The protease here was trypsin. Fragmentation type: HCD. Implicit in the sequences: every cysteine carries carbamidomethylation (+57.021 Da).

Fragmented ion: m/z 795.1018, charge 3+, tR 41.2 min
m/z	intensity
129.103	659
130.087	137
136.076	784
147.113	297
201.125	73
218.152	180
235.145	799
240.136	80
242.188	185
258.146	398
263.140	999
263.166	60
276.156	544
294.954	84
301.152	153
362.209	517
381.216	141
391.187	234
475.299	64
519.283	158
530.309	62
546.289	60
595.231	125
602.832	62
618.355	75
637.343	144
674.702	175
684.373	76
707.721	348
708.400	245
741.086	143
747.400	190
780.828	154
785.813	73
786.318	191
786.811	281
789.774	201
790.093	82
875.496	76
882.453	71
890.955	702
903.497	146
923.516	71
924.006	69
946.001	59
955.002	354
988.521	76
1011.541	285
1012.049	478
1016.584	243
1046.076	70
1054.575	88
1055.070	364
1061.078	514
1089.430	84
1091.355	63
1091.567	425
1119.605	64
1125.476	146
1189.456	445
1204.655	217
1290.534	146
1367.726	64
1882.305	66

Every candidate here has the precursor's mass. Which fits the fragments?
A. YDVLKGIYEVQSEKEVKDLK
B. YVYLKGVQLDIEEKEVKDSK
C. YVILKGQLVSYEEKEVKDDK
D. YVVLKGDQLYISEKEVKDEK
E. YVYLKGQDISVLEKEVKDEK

Final answer: D, YVVLKGDQLYISEKEVKDEK. Compare the matched b and y ions: 1 for A, 7 for B, 3 for C, 22 for D and 10 for E.

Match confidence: 0.99
Assignments:
147.113 y1
276.156 y2
391.187 y3
519.283 y4
618.355 y5
747.400 y6
875.496 y7
1091.567 y9
546.289 y9++
1204.655 y10
602.832 y10++
1367.726 y11
684.373 y11++
890.955 y15++
955.002 y16++
1011.541 y17++
674.702 y17+++
1061.078 y18++
707.721 y18+++
263.140 b2
362.209 b3
475.299 b4
903.497 b8
1016.584 b9
1054.575 b18++
129.103 y1-H2O
130.087 y1-NH3
258.146 y2-H2O
882.453 y15-NH3++
946.001 y16-H2O++
924.006 b16-H2O++
988.521 b17-NH3++
1046.076 b18-NH3++
235.145 a2
201.125 int IS
242.188 int LK
301.152 int KGD
136.076 immonium Y
1012.049 y17++ isotope